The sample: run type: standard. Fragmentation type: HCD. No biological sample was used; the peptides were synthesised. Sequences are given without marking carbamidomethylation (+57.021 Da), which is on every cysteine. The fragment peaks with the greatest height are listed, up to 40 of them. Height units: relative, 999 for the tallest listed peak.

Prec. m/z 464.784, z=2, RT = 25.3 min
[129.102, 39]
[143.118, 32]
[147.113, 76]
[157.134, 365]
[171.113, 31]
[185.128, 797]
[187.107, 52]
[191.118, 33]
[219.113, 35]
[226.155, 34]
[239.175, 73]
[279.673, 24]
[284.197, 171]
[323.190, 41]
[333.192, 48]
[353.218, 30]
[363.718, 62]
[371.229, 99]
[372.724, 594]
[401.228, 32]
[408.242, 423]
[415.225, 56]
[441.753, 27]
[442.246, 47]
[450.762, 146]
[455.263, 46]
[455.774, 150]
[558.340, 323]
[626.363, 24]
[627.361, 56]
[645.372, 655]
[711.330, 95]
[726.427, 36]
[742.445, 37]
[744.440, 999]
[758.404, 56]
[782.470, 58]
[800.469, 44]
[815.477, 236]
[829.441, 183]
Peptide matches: {"LAVSPKWK": "confident, 99%"}
Modified residues: none | Chemical formula: C45H73N11O10 | Explained intensity: 82% | Bond coverage: 6 of 7 | Residues the ladder does not order: P5-K6
Labelled peaks:
- 744.440: y6
- 185.128: b2
- 645.372: y5
- 372.724: y6++
- 408.242: y7++
- 157.134: a2
- 558.340: y4
- 815.477: y7
- 284.197: b3
- 371.229: b4
- 147.113: y1
- 363.718: y6-H2O++
- 627.361: y5-H2O
- 187.107: int. VS
- 333.192: y2
- 323.190: y5++
- 129.102: y1-H2O
- 726.427: y6-H2O
- 226.155: int. PK
- 143.118: int. AV-CO
- 171.113: int. AV
- 353.218: b4-H2O
- 279.673: y4++